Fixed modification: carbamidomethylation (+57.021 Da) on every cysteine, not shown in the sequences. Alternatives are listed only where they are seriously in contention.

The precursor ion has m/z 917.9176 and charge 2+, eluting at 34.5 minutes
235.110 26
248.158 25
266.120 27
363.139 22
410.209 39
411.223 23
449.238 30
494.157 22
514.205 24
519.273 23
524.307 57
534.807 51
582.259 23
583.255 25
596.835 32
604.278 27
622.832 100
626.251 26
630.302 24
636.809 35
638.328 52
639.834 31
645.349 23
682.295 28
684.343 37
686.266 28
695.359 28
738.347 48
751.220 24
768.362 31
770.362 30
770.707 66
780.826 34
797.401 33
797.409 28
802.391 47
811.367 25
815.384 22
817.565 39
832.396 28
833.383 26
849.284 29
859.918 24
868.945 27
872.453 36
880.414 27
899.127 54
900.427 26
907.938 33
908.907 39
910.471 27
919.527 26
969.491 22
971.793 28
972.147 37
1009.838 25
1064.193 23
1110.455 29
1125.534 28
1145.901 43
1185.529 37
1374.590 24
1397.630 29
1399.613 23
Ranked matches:
1. ATQHPDSWDASDLYTK | 90%
Modifications: none | Calculated monoisotopic mass: 1833.8170 Da | Precursor mass error: +2.0 ppm | Matched intensity: 12% | Bonds covered: 6 of 15 | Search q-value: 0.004 | Protein's organism: Candidatus Lokiarchaeum | Neutral mass: 1833.821 Da | Order not fixed by the main ion series: A1-H4, P5-D6, S7-D9, A10-D12, T15-K16
Peak identities:
mz,ion
248.158,y2
411.223,y3
524.307,y4
797.401,y7
908.907,precursor-18^2
1185.529,y10
1397.630,y12

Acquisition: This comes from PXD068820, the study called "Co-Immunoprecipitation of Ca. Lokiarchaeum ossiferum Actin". The sample derives from Candidatus Lokiarchaeum ossiferum. Conditions of this sample: material: formaldehyde-crosslinked cell lysate; treatment: IgG beads (control); extract: immunoprecipitation, on-bead digest. Protease: trypsin. Source instrument: timsTOF HT.